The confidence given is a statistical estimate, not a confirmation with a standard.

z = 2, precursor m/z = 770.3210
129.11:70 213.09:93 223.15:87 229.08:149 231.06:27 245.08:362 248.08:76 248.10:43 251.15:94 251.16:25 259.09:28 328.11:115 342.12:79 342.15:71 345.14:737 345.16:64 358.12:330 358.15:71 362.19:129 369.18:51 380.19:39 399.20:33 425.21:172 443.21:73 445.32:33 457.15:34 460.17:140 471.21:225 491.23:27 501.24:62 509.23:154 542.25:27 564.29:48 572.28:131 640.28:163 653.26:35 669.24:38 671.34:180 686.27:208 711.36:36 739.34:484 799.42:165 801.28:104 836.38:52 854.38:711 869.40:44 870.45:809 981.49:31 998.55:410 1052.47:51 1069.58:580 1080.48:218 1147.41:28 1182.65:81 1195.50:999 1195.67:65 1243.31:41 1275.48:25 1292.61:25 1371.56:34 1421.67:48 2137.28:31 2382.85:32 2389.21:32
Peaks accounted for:
y2 +DN: 248.08
y3 +P: 345.14
y4 +D: 460.17
y6 +PE: 686.27
y7 +D: 801.28
b2 +HL: 251.15
b3 +E: 380.19
b4 +E: 509.23
b5 +M: 640.28
b6 +V: 739.34
b7 +D: 854.38
b9 +PE: 1080.48
b10 +D: 1195.50
y2-NH3: 231.06
y3-NH3: 328.11
y6-NH3: 669.24
b3-H2O: 362.19
b4-H2O: 491.23
b7-H2O: 836.38
a2: 223.15
a6: 711.36
a9: 1052.47
internal DP: 213.09
internal ED: 245.08
internal EE: 259.09
Assignment: HLEEMVDPEDPDN
Confidence: firm
Alternative assignments: none
Modified residues: none; Calculated mass: 1538.6195 Da; Precursor mass error: +5.2 ppm; Explained intensity: 54%; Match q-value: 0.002; Protein match: Interferon alpha/beta receptor 2 (IFNAR2, P48551); Organism: Homo sapiens; Measured neutral mass: 1538.627 Da

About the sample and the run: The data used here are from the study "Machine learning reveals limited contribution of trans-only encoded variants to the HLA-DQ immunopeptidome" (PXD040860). Species: Homo sapiens. Conditions of this sample: run type: fraction series; strain: IHW09004; material: HLA-homozygous B lymphoblastoid cells; medium: RPMI with 15% fetal bovine serum and sodium pyruvate; extract: HLA-DQ-bound peptides (SPVL3 antibody affinity eluate); fraction: RP-HPLC fraction 18. Measurement was carried out with no protease digestion. Tandem mass spectra were obtained on TripleTOF 5600.